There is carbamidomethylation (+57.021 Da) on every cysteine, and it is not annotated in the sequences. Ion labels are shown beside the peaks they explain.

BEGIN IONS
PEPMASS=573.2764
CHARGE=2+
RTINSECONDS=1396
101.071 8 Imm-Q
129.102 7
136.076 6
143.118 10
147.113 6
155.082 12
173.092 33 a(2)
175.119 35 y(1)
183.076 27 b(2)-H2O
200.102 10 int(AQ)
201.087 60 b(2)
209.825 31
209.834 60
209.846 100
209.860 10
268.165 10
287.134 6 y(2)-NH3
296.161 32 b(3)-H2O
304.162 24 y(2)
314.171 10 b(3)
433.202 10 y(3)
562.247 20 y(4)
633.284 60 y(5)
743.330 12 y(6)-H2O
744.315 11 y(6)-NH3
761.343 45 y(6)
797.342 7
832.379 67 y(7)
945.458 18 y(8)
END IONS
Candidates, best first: {"EALAQAEEER": "99%"}
Mods: none
Chemical formula: C46H76N14O20
Cleavages seen: 8 of 9
Measured neutral mass: 1144.538 Da
Residues whose order the peaks leave open: E1-A2

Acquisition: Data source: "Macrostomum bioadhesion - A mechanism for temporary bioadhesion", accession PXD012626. The biological source of the sample is Macrostomum lignano. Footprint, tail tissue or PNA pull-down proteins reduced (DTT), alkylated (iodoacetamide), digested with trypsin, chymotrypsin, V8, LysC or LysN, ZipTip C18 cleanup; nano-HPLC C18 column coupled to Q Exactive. Sample details: strain: DV1; material: tail tissue; extract: deglycosylated. Digest: trypsin. The peptide ions were fragmented by HCD; the mass spectrometer was Q Exactive.